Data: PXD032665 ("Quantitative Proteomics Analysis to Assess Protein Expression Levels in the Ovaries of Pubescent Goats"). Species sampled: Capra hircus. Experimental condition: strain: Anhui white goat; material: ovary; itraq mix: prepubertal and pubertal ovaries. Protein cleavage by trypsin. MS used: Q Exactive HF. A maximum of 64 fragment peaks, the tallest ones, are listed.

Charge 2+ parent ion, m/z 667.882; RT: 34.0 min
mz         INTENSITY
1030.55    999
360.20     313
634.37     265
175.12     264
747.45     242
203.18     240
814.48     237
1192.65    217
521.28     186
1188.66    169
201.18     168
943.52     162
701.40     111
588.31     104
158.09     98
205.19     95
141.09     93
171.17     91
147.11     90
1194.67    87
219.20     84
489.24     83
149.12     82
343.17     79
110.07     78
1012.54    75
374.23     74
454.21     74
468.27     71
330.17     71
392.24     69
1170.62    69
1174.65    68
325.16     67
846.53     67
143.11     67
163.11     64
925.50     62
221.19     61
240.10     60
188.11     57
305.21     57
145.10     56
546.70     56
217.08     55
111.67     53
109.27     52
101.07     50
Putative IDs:
1) (itraq8)-SELLVEQGR | 99%
Mods: an iTRAQ 8-plex tag on the N-terminus; Backbone bonds with an ion: 7 of 8; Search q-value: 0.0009; Measured neutral mass: 1333.749 Da; Residues the ladder does not order: Q7-G8
Ion assignments:
mz,ion
175.12,y(1)+
360.20,y(3)+
489.24,y(4)+
588.31,y(5)+
701.40,y(6)+
814.48,y(7)+
943.52,y(8)+
392.24,b(1)+
521.28,b(2)+
634.37,b(3)+
747.45,b(4)+
846.53,b(5)+
158.09,y(1)-NH3+
343.17,y(3)-NH3+
925.50,y(8)-H2O+
101.07,imm. Q
305.21,cleaved tag